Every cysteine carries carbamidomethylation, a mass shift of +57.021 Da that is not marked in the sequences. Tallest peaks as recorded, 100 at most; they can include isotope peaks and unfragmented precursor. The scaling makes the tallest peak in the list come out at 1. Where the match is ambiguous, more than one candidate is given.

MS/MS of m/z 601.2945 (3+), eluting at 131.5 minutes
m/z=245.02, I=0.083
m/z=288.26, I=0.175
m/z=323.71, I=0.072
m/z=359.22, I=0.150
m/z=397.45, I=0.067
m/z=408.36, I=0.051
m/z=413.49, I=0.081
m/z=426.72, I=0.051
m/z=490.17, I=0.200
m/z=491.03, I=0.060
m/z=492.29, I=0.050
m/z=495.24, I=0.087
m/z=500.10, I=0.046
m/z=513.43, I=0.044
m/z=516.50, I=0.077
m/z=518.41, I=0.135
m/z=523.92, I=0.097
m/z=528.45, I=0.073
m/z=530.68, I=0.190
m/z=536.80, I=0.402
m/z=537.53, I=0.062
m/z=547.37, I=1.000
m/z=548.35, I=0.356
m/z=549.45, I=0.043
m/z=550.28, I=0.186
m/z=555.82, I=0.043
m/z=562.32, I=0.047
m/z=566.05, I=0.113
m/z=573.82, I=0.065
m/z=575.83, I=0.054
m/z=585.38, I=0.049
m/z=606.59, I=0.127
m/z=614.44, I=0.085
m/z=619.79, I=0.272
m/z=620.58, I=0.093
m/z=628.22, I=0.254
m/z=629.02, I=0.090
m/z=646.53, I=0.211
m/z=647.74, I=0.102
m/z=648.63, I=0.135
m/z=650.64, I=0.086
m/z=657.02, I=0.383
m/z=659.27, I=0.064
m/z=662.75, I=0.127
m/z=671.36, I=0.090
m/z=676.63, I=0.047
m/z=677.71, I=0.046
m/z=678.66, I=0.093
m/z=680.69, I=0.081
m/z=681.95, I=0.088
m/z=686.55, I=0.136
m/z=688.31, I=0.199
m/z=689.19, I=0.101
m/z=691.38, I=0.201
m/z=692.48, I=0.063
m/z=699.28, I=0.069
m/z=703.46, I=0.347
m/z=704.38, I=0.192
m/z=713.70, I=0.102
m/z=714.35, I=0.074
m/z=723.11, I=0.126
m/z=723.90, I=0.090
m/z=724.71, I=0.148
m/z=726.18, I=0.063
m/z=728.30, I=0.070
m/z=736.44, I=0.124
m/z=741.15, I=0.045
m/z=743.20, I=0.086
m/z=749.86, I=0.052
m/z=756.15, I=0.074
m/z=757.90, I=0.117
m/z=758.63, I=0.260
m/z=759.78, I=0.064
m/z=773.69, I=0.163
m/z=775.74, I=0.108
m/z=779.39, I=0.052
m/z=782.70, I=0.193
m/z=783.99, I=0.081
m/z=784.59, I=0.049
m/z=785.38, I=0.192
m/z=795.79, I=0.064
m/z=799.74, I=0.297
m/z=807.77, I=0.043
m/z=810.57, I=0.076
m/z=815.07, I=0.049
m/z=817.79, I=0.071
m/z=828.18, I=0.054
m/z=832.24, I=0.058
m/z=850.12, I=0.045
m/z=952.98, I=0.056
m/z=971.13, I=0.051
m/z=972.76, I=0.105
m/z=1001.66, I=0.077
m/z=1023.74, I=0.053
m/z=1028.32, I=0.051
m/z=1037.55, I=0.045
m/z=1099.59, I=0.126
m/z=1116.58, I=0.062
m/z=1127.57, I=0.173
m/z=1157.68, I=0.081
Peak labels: y2 at 288.26 | y6²⁺ at 323.71 | y3 at 359.22 | y13³⁺ at 495.24 | y10²⁺ at 530.68 | y5 at 547.37 | y5+i at 548.35 | b9²⁺ at 550.28 | y6 at 646.53 | b12²⁺ at 657.02 | y7 at 703.46 | y7+i at 704.38 | b14²⁺ at 757.90 | y14²⁺ at 799.74 | b9 at 1099.59
First choice: GFDEYMKEVGVGMALR 99%
Mods: none | Chemical formula: C79H124N20O24S2 | Calculated monoisotopic mass: 1800.8539 Da | Matched intensity: 33% | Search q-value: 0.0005 | Taxon: Bos taurus

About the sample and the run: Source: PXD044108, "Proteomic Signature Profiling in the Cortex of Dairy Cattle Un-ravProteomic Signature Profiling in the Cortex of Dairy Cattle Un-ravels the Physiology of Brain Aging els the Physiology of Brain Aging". In terms of species, the sample is from Bos taurus. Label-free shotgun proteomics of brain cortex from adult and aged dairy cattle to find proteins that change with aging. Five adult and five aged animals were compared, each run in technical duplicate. The peptides result from digestion with trypsin. These are CID spectra acquired on LTQ Orbitrap. Expect fragment mass errors of up to 0.5 m/z.